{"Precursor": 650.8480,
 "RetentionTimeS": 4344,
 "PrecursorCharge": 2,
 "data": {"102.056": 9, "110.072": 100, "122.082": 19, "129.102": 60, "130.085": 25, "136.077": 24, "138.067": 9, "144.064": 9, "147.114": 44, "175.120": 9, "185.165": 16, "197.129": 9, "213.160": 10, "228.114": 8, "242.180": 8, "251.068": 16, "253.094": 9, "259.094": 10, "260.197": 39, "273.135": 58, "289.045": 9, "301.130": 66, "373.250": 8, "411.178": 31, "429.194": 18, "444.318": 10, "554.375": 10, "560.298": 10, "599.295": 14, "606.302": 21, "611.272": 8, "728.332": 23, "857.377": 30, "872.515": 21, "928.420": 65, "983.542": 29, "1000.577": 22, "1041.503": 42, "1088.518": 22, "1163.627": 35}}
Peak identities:
* 147.11 = y1 +K
* 260.20 = y2 +L
* 444.32 = y4 +AI
* 872.52 = y8
* 1000.58 = y9 +Q
* 1163.63 = y10 +Y
* 301.13 = b2 +HY
* 429.19 = b3 +Q
* 599.30 = b5 +GL
* 728.33 = b6 +E
* 857.38 = b7 +E
* 928.42 = b8 +A
* 1041.50 = b9 +I
* 129.10 = y1-18
* 130.09 = y1-17
* 983.54 = y9-17
* 411.18 = b3-18
* 273.14 = a2
* 259.09 = int EE
* 102.06 = E immonium
* 110.07 = H immonium
* 136.08 = Y immonium
Top candidate: HYQGLEEAILK (99%)
Formula: C59H93N15O18; Mass error: -0.7 ppm; Intensity explained: 79%; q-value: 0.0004; Measured neutral mass: 1299.681 Da; Stretches of unproven order: G4-L5

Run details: The sample was taken from Paramecium tetraurelia. Experimental condition: material: whole-cell extract; time: beginning of sexual cycle (meiosis); medium: WGP medium, then starved; extract: anti-FLAG immunoprecipitate. Proteins were digested with trypsin. Instrument used: Q Exactive.